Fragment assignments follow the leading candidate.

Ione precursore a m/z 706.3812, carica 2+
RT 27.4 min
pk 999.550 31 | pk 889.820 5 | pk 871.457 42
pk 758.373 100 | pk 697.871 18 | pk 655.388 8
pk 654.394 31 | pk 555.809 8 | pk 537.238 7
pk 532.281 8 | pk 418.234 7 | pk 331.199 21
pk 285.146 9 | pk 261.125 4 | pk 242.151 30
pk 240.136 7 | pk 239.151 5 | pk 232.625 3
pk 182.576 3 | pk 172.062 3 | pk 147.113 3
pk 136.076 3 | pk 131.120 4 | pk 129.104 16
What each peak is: y1 +K 147.113, y3 +PS 331.199, y4 +S 418.234, y5 +N 532.281, y7 +PE 758.373, y8 +L 871.457, y9 +K 999.550, b1 +[+42.0106]-E 172.062, b2 +I 285.146, b5 +QKL 654.394, y1-18 129.104, p-17^2 697.871, internal IQ 242.151
Best match: [+42.0106]-EIQKLPENSPSK
Estimated confidence: firm
Formula: C61H102N16O22; Calculated monoisotopic mass: 1410.7355 Da; Bonds covered: 9 of 11; Protein's organism: Homo sapiens; Measured neutral mass: 1410.748 Da; Order not fixed by the main ion series: P6-E7, P10-S11

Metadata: Biological source: Homo sapiens. Proteolysis: trypsin. Method used for fragmentation: HCD.